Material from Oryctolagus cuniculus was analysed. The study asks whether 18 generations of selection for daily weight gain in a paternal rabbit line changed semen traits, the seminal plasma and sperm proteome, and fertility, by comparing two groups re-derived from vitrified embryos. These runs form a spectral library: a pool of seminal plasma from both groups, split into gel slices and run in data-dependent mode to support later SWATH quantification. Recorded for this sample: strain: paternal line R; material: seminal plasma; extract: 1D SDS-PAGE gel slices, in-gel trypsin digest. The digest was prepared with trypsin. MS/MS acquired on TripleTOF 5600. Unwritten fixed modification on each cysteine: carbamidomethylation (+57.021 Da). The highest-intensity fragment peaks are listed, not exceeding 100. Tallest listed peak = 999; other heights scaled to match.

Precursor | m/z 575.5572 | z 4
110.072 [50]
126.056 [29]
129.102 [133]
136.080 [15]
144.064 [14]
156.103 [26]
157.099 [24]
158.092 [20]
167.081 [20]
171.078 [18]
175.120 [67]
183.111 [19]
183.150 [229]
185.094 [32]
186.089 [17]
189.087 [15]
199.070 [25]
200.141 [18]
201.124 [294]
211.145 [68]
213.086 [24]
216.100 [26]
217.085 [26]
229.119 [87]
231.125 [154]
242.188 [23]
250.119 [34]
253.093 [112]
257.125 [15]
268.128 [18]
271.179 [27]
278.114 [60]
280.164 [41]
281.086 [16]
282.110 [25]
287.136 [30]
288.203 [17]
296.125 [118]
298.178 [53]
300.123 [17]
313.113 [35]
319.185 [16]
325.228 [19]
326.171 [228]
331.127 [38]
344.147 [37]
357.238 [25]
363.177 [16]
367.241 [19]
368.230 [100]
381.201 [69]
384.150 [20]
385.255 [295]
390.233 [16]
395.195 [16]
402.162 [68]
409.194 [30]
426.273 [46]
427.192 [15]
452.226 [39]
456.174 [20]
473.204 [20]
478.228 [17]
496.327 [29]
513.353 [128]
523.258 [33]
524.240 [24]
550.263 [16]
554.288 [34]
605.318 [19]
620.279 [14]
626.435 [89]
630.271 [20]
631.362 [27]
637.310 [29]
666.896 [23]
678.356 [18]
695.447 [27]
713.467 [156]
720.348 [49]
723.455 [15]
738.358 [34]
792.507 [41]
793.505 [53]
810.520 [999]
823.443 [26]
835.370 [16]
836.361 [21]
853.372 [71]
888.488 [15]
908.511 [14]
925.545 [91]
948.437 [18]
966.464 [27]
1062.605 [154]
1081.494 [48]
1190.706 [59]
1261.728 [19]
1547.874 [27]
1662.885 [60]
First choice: (-17.03)-QSPIDIDTNAAKHDPSLKPLR
How sure: firm
Modified residues: cyclisation to pyroglutamate on the N-terminus
Formula: C100H163N29O33
Calculated monoisotopic mass: 2298.1968 Da
Matched intensity: 79%
Bonds covered: 17 of 20
From protein: Carbonic anhydrase 2 (CA2, P00919)
Observed mass: 2298.200 Da
Peak labels: 175.120 is y1 | 288.203 is y2 | 385.255 is y3 | 513.353 is y4 | 626.435 is y5 | 713.467 is y6 | 357.238 is y6(2+) | 810.520 is y7 | 925.545 is y8 | 1062.605 is y9 | 1190.706 is y10 | 1261.728 is y11 | 631.362 is y11(2+) | 666.896 is y12(2+) | 1547.874 is y14 | 1662.885 is y15 | 888.488 is y16(2+) | 199.070 is b2 | 296.125 is b3 | 524.240 is b5 | 637.310 is b6 | 158.092 is y1-17 | 271.179 is y2-17 | 368.230 is y3-17 | 496.327 is y4-17 | 695.447 is y6-18 | 792.507 is y7-18 | 793.505 is y7-17 | 908.511 is y8-17 | 823.443 is y15-17(2+) | 278.114 is b3-18 | 835.370 is b8-18 | 836.361 is b8-17 | 171.078 is a2 | 268.128 is a3 | 157.099 is SP-28 internal | 167.081 is SP-18 internal | 183.111 is SL-18 internal | 183.150 is PI-28 internal | 185.094 is SP internal | 186.089 is NA internal | 200.141 is AK internal | 201.124 is SL internal | 211.145 is PI internal | 213.086 is DP internal | 216.100 is TN internal | 229.119 is ID internal | 242.188 is LK internal | 253.093 is HD internal | 257.125 is NAA internal | 280.164 is SPI-18 internal | 287.136 is TNA internal | 298.178 is SPI internal | 313.113 is DTN-18 internal | 326.171 is PID internal | 331.127 is DTN internal | 344.147 is DID internal | 402.162 is DTNA internal | 426.273 is PSLK internal | 452.226 is AKHD internal | 110.072 is immonium H